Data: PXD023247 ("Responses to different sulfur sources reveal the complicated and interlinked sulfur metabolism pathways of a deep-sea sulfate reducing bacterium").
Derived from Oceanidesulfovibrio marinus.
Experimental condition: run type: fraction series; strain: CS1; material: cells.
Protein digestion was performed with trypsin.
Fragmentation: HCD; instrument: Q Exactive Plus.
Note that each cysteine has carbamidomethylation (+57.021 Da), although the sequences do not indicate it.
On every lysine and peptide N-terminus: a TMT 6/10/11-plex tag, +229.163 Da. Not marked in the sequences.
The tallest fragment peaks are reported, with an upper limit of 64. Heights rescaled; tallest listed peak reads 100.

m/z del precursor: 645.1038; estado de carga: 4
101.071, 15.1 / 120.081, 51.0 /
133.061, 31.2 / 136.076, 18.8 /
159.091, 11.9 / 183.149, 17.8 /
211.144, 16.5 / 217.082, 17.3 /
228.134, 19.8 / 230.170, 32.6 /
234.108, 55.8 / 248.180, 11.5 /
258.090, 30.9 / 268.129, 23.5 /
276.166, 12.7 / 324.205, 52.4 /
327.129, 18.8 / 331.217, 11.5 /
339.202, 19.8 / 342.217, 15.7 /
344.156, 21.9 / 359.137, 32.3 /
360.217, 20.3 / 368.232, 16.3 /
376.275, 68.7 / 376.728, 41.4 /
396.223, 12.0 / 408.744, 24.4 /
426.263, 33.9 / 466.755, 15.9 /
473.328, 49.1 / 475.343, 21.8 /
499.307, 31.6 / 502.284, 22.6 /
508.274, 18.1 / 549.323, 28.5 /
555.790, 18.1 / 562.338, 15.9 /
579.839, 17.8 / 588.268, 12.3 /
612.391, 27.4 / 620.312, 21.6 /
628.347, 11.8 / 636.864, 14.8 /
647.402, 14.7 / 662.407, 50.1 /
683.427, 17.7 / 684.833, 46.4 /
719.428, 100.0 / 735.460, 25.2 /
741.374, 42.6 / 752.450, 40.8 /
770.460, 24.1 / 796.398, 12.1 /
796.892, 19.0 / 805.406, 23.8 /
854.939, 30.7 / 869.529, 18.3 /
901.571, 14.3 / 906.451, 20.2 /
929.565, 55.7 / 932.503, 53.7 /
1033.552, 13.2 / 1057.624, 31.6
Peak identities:
y1 +K 376.275
y3 +DR 647.402
y3 2+ 324.205
y7 2+ 555.790
y8 2+ +E 620.312
y9 2+ +E 684.833
y10 2+ +L 741.374
y11 2+ +Q 805.406
y12 2+ +V 854.939
b1 +T 331.217
b3 +PA 499.307
b4 +I 612.391
b5 +A 683.427
b6 +S 770.460
b7 +V 869.529
y11-H2O 2+ 796.398
y11-NH3 2+ 796.892
b6-H2O 752.450
imm(Q) 101.071
imm(F) 120.081
whole tag 230.170
Peptide: TPAIASVVQLEEFSNN[+0.9840]DRK (highly likely)
Modified residues: deamidation on N16
Molecular formula: C107[13C]8H187N27[15N]2O37
Share of listed intensity explained: 36%
Cleavages seen: 13 of 18
Residues the ladder does not order: P2-A3, F13-N16, D17-R18